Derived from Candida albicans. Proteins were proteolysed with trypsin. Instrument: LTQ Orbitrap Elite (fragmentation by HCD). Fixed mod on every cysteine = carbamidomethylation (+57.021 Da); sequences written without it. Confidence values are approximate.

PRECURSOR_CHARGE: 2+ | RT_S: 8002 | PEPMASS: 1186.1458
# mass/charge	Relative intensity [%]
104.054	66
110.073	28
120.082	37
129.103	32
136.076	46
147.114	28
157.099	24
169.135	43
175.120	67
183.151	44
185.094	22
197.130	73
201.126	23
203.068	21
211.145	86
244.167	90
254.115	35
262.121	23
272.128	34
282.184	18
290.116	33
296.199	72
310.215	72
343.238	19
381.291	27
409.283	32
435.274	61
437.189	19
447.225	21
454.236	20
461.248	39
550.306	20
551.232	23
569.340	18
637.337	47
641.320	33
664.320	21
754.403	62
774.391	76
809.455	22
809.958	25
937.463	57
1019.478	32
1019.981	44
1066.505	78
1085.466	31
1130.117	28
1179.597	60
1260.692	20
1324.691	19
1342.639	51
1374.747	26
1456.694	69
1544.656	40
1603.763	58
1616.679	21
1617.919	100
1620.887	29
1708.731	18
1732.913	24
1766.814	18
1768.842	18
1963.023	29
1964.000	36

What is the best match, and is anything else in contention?
IPVVTEDPFLQYRPFPEVPK
Reliability: 99%

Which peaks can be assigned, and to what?
147.114 [y1 +K], 244.167 [y2 +P], 343.238 [y3 +V], 569.340 [y5 +PE], 1260.692 [y10], 809.455 [y13++ +PFL], 1732.913 [y14 +D], 1963.023 [y16 +TE], 211.145 [b2 +IP], 310.215 [b3 +V], 409.283 [b4 +V], 754.403 [b7 +TED], 129.103 [y1-H2O], 183.151 [a2], 381.291 [a4], 296.199 [PVV internal], 641.320 [PVVTED internal], 120.082 [F immonium], 136.076 [Y immonium], 809.958 [y13++ isotope]
Further peaks fit a co-eluting peptide: SDMPSSYFNYIEYHSDFIR [z=2] - 175.120 [y1], 203.068 [b2], 435.274 [y3], 550.306 [y4], 637.337 [y5], 774.391 [y6], 937.463 [y7], 1066.505 [y8], 1456.694 [y11], 1603.763 [y12]